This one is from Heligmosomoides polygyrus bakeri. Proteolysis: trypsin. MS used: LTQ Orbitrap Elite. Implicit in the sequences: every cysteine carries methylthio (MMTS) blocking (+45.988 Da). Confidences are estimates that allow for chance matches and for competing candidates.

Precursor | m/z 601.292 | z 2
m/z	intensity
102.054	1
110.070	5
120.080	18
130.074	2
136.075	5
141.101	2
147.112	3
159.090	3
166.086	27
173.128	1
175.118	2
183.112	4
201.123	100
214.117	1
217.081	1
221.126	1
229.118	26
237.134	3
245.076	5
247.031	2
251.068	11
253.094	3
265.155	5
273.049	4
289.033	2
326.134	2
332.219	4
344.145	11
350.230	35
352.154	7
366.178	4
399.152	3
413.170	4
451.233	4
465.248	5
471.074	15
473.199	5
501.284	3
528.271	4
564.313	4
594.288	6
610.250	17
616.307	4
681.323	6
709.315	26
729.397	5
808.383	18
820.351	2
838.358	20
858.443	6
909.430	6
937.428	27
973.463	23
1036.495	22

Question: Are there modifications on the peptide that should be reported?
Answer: The answer is no.

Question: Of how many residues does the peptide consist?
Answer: A total of 10 residues.

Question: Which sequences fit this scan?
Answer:
- DLDEIDHVVF, 99%

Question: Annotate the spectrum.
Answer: 102.05 (Imm-E) | 110.07 (Imm-H) | 120.08 (Imm-F) | 166.09 (y1) | 201.12 (a2) | 217.08 (internal-DE-CO) | 229.12 (b2) | 237.13 (internal-HV) | 245.08 (internal-DE) | 253.09 (internal-DH) | 265.16 (y2) | 326.13 (b3-H2O) | 344.15 (b3) | 366.18 (internal-IDH) | 451.23 (internal-DHVV) | 465.25 (internal-IDHV) | 501.28 (y4) | 616.31 (y5) | 729.40 (y6) | 820.35 (b7-H2O) | 838.36 (b7) | 858.44 (y7) | 909.43 (a8) | 937.43 (b8) | 973.46 (y8) | 1036.50 (b9)

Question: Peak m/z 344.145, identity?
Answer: m/z 344.145 is labelled b3, which refers to the first 3 residues (DLD), charge 1+.

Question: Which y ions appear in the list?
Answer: y1, y2, y4, y5, y6, y7 and y8.

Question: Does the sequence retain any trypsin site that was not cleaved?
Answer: Zero missed sites.

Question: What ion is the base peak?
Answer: Assignment for m/z 201.123: a2, i.e. the first 2 residues (DL), charge 1+, minus CO.